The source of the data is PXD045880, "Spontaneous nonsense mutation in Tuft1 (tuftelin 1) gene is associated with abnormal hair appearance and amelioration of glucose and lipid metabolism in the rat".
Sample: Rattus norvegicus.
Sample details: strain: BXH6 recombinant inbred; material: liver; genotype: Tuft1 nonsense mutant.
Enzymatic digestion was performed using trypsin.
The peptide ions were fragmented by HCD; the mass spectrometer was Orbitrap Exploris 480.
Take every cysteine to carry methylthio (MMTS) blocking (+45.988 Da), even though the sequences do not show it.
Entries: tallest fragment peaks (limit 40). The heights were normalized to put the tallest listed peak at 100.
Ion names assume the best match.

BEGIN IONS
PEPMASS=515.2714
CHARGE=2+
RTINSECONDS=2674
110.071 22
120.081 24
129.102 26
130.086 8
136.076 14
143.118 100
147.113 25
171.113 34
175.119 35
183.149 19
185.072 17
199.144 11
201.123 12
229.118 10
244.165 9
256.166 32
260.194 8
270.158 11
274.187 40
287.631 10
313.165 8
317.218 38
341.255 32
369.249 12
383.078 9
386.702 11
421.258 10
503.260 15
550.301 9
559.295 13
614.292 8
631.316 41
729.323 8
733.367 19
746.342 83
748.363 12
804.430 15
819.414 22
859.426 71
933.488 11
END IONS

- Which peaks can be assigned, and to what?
  y1 +R (175.119), y2 +V (274.187), y4 +ND (503.260), y5 +Q (631.316), y6 +D (746.342), y7 +L (859.426), b2 +GI (171.113), y5-17 (614.292), a2 (143.118), int. LD-28 (201.123), int. LD (229.118)

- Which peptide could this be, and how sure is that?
  GILDQNDVR
Estimated confidence: 99%

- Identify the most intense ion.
  At m/z 143.118 the ion is a2, which denotes the first 2 residues (GI), charge 1+, minus CO.

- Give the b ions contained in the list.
  b2.

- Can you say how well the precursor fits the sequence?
  The calculated value is m/z 515.2698, and the resulting error is +3.1 ppm.

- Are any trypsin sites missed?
  Missed cleavages: none.